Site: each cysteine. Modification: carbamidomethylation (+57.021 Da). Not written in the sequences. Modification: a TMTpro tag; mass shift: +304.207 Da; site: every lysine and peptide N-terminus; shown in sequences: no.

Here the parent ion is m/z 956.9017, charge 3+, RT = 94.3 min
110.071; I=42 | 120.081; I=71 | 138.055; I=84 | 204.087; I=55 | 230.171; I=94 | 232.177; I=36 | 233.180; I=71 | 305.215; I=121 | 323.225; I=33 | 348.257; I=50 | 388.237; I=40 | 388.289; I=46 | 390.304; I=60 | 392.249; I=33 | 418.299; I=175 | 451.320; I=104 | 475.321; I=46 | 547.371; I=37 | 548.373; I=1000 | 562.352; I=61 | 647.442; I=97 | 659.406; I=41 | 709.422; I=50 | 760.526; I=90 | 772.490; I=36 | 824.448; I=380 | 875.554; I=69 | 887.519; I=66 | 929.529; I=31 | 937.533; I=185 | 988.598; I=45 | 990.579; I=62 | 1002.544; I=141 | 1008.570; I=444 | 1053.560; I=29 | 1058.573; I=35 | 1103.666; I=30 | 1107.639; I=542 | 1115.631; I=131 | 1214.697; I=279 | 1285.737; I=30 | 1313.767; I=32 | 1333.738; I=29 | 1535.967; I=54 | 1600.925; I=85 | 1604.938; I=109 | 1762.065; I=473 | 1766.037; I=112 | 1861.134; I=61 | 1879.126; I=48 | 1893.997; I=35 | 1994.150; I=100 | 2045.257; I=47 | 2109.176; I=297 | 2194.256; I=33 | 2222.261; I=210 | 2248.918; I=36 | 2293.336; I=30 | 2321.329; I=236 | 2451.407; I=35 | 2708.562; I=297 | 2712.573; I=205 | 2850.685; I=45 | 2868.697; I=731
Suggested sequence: IGSFDLAVPEKIDDLVPK (99%)
Mods: only the fixed ones; Formula: C114[13C]21H221N23[15N]6O37; Matched intensity: 76%; Backbone bonds with an ion: 16 of 17; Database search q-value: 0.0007; From protein: Alpha-1,3/1,6-mannosyltransferase ALG2 (Alg2, A6KJG8); Protein positions: 205-222; Protein's organism: Rattus norvegicus; Measured neutral mass: 2867.683 Da
Fragment annotation: 120.08 [imm F], 305.22 [cleaved tag], 390.30 [a_1], 418.30 [b_1], 451.32 [y_1], 475.32 [b_2], 548.37 [y_2], 562.35 [b_3], 647.44 [y_3], 659.41 [int. PEK], 709.42 [b_4], 760.53 [y_4], 772.49 [int. PEKI], 824.45 [b_5], 875.55 [y_5], 887.52 [int. PEKID], 937.53 [b_6], 990.58 [y_6], 1002.54 [int. PEKIDD], 1008.57 [b_7], 1103.67 [y_7], 1107.64 [b_8], 1333.74 [b_10], 1535.97 [y_8], 1762.07 [y_10], 1766.04 [b_11], 1861.13 [y_11], 1879.13 [b_12], 1994.15 [b_13], 2045.26 [y_13], 2109.18 [b_14], 2194.26 [a_15], 2222.26 [b_15], 2293.34 [a_16], 2321.33 [b_16], 2451.41 [y_17], 2868.70 [parent]

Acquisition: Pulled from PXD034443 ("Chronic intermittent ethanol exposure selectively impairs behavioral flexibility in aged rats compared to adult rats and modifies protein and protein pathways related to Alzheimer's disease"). The origin of the sample is Rattus norvegicus. The digest was prepared with trypsin. Source instrument: Q Exactive HF.